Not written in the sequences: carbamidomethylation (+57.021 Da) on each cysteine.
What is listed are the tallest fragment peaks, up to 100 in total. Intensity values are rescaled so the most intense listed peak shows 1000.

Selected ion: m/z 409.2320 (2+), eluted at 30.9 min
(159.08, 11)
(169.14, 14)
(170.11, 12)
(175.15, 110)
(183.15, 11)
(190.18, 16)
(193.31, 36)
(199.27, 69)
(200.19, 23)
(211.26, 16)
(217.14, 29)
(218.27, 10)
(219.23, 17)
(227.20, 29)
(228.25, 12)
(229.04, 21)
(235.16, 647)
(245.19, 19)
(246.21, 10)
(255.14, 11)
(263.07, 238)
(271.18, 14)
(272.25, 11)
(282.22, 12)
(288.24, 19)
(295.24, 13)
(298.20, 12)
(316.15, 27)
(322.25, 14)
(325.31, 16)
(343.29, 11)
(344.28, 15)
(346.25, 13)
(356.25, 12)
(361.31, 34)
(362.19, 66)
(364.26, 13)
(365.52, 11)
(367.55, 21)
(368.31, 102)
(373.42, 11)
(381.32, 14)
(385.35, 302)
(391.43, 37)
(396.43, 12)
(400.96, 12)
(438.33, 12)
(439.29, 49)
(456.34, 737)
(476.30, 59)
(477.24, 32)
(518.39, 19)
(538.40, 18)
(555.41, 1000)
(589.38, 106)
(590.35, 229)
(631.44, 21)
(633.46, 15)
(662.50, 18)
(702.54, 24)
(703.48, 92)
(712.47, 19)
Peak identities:
| m/z | ion |
|---|---|
| 175.15 | y1 |
| 385.35 | y3 |
| 456.34 | y4 |
| 555.41 | y5 |
| 702.54 | y6 |
| 263.07 | b2 |
| 362.19 | b3 |
| 368.31 | y3-NH3 |
| 439.29 | y4-NH3 |
| 235.16 | a2 |
Shortlist:
1. DFVAPLR (high)
Calculated mass: 816.4494 Da
Mass error: +0.1 ppm
Explained intensity: 71%
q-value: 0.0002
Observed mass: 816.449 Da
Residues the ladder does not order: P5-L6

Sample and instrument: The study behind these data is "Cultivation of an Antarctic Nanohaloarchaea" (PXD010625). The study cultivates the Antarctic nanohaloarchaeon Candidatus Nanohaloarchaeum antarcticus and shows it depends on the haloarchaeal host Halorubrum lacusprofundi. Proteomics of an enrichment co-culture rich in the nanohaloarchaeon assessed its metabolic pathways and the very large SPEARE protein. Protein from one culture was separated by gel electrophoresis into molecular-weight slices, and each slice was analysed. The protease used was trypsin. Spectrometer: Orbitrap Fusion Lumos. Fragment masses are of low resolution, good to about 0.5 m/z.